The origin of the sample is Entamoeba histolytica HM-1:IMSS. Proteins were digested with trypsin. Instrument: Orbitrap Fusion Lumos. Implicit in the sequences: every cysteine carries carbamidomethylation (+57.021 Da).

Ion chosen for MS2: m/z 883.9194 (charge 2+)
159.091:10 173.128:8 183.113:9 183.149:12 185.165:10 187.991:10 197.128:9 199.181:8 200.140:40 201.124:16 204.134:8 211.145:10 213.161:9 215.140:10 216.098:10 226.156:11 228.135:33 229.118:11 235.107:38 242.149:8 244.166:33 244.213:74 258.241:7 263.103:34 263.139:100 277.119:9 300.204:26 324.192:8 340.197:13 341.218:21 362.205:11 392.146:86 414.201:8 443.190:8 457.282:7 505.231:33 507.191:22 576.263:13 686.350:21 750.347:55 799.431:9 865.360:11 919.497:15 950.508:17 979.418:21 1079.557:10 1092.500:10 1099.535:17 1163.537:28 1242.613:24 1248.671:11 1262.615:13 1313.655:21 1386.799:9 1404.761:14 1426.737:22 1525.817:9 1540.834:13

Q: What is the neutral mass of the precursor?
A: Neutral mass = 2 × (m/z − 1.00728) = 1765.824 Da.

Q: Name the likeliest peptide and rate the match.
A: DFELVAINDPFM[Oxidation]DPK [0.99]

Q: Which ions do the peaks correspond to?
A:
mz,ion
226.156,y(2)-H2O
235.107,a(2)
244.166,y(2)
263.103,b(2)
392.146,b(3)
414.201,AIND internal
505.231,b(4)
507.191,DPFM[Oxidation] internal
686.350,y(6)-CH4SO
750.347,y(6)
979.418,y(8)
1092.500,y(9)
1099.535,y(10)-CH4SO
1163.537,y(10)
1262.615,y(11)

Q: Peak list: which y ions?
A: y2, y6, y8, y9, y10 and y11.

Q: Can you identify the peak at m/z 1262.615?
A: The peak at m/z 1262.615 is assigned to y(11), which represents the last 11 residues (VAINDPFMDPK), charge 1+.

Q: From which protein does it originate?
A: Glyceraldehyde-3-phosphate dehydrogenase (EHI_008200, C4LVR9), residues 26 to 40.

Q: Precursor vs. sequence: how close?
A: Referenced to the computed m/z of 883.9189, the error is +0.5 ppm.